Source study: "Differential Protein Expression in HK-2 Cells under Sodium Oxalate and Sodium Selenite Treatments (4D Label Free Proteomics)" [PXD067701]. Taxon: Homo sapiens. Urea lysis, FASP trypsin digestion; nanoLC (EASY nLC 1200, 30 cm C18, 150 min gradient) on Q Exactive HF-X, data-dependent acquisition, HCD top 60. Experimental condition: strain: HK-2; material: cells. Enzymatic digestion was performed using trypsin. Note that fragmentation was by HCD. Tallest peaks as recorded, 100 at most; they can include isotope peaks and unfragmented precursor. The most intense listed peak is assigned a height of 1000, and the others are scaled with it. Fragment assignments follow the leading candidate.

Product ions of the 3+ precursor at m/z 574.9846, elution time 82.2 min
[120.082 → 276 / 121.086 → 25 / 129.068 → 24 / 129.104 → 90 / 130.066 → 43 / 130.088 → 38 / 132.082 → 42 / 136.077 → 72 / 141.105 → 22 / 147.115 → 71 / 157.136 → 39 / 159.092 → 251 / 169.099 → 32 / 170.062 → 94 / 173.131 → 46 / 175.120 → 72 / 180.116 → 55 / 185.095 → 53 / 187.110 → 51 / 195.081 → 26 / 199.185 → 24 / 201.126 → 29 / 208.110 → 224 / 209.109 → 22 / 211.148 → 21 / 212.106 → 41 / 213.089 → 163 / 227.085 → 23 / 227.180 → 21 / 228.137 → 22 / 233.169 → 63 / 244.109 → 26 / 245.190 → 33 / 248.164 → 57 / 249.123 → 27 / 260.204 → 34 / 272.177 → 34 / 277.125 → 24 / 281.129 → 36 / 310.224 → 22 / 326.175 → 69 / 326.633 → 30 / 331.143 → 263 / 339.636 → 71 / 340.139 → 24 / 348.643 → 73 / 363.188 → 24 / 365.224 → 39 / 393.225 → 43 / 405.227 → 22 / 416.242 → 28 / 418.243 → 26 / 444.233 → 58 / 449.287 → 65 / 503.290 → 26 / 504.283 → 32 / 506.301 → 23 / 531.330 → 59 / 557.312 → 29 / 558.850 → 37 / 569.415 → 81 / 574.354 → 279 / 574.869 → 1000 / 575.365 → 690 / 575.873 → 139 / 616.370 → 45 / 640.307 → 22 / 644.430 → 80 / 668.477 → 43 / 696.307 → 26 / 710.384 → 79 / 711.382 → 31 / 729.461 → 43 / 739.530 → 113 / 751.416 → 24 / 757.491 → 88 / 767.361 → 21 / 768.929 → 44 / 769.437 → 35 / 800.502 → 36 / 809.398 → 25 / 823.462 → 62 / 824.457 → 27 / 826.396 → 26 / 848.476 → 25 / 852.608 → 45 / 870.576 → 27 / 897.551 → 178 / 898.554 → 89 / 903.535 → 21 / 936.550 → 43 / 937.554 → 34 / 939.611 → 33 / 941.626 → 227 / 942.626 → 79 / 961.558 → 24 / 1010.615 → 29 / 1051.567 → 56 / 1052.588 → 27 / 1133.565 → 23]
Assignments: 147.115 = y1+ | 260.204 = y2+ | 503.290 = y4+ | 616.370 = y5+ | 729.461 = y6+ | 365.224 = y6++ | 800.502 = y7+ | 897.551 = y8+ | 449.287 = y8++ | 1010.615 = y9+ | 768.929 = y15++ | 244.109 = b2+ | 331.143 = b3+ | 826.396 = b8+ | 129.104 = y1-H2O+ | 130.088 = y1-NH3+ | 159.092 = immonium W | 769.437 = y15++ 13C | 898.554 = y8+ 13C
Proposed sequence: WGSGSHTLPALLENLK - high, 99%
Formula: C78H123N21O23 | Calculated mass: 1721.9101 Da | Bonds covered: 11 of 15 | Organism: Homo sapiens | Peptide ends: one end was not made by the enzyme